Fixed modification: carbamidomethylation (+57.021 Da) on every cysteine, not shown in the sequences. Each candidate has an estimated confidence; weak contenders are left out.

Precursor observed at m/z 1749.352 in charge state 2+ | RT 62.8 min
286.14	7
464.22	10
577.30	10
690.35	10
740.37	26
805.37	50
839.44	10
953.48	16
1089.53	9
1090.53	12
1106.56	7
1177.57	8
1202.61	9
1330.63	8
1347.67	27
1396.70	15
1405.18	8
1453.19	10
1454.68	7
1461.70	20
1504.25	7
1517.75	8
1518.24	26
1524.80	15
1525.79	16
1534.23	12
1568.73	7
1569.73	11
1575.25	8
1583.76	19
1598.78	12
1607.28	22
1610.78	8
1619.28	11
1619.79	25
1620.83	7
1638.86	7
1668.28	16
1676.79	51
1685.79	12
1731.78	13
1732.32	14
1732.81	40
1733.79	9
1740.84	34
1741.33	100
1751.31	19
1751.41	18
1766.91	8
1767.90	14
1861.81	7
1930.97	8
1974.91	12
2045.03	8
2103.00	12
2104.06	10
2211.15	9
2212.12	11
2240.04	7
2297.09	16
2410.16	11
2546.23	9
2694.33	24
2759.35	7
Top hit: GIDFKEDGNILGHKLEYNYNSHNVYIMADK
Estimated confidence: 99%
Modified residues: none
Formula: C156H233N41O49S
Calculated monoisotopic mass: 3496.6722 Da
Intensity explained: 44%
Bond coverage: 17 of 29
Taxon: Aequorea victoria
Measured neutral mass: 3496.689 Da
Stretches of unproven order: G1-D3, F4-E6, G8-I10, G12-H13, L15-E16, Y19-N20, M27-K30
Identified fragments:
286.14	7 b(3)
464.22	10 y(4)
577.30	10 y(5)
690.35	10 b(6)
740.37	26 y(6)
805.37	50 b(7)
839.44	10 y(7)
953.48	16 y(8)
1089.53	9 b(10)
1090.53	12 y(9)
1106.56	7 unassigned
1177.57	8 y(10)
1202.61	9 b(11)
1330.63	8 unassigned
1347.67	27 unassigned
1396.70	15 b(13)
1405.18	8 unassigned
1453.19	10 unassigned
1454.68	7 y(12)
1461.70	20 unassigned
1504.25	7 unassigned
1517.75	8 b(26)(2+)
1518.24	26 b(26)(2+) isotope
1524.80	15 b(14)
1525.79	16 unassigned
1534.23	12 unassigned
1568.73	7 y(13)
1569.73	11 y(13) isotope
1575.25	8 unassigned
1583.76	19 unassigned
1598.78	12 unassigned
1607.28	22 unassigned
1610.78	8 unassigned
1619.28	11 unassigned
1619.79	25 unassigned
1620.83	7 b(15)-NH3
1638.86	7 unassigned
1668.28	16 unassigned
1676.79	51 unassigned
1685.79	12 unassigned
1731.78	13 y(14)
1732.32	14 unassigned
1732.81	40 unassigned
1733.79	9 unassigned
1740.84	34 precursor-NH3(2+)
1741.33	100 precursor-NH3(2+) isotope
1751.31	19 unassigned
1751.41	18 unassigned
1766.91	8 b(16)
1767.90	14 b(16) isotope
1861.81	7 unassigned
1930.97	8 unassigned
1974.91	12 unassigned
2045.03	8 unassigned
2103.00	12 unassigned
2104.06	10 unassigned
2211.15	9 unassigned
2212.12	11 unassigned
2240.04	7 unassigned
2297.09	16 unassigned
2410.16	11 unassigned
2546.23	9 unassigned
2694.33	24 unassigned
2759.35	7 unassigned

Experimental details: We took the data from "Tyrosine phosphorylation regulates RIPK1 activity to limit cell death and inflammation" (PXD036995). The analysed material came from Homo sapiens. The study asks how tyrosine phosphorylation of RIPK1 regulates TNF-induced cell death and inflammation. For the proteomics part, Flag-tagged human RIPK1 was overexpressed in HEK293T cells and immunoprecipitated to identify associated proteins, including candidate kinases, by LC-MS/MS of excised gel bands. Recorded for this sample: strain: HEK293T; material: cells; genotype: overexpression of Flag-tagged human RIPK1; treatment: anti-Flag pull-down of Flag-RIPK1; extract: anti-Flag immunoprecipitate, in-gel tryptic digest. Proteins were cut into peptides with trypsin. MS/MS on Orbitrap Fusion, fragmentation by HCD.